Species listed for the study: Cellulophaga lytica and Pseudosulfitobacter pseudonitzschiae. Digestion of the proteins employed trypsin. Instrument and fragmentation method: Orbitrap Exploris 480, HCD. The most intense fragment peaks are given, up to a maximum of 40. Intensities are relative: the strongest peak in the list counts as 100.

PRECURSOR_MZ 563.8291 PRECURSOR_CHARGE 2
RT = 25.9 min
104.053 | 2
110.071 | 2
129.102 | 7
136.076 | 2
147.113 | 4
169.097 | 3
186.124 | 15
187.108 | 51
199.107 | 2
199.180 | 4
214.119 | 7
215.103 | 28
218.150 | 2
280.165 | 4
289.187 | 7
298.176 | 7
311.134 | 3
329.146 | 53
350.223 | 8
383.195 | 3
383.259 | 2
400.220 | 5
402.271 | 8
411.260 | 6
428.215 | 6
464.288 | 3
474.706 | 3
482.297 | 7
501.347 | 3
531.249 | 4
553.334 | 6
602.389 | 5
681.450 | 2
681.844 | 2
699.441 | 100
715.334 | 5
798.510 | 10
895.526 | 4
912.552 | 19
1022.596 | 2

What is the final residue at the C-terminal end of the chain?
K, lysine.

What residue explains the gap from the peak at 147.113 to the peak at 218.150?
The match is alanine (A): gap 71.037, residue mass 71.037.

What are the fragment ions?
- y7, 699.44
- b3, 329.15
- a2, 187.11
- b2, 215.10
- y9, 912.55
- int VN-CO, 186.12
- y8, 798.51
- y7++, 350.22
- y4, 402.27
- int PTVIA, 482.30
- y3, 289.19
- y1-H2O, 129.10
- int VPT, 298.18
- int VN, 214.12
- int PTVI, 411.26
- int PTVIAA, 553.33
- b4, 428.22
- a4, 400.22
- y6, 602.39
- y1, 147.11
- int VPT-H2O, 280.17
- y9-NH3, 895.53
- b3-H2O, 311.13
- int PT, 199.11
- y2, 218.15

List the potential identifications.
DVNVPTVIAAK 0.99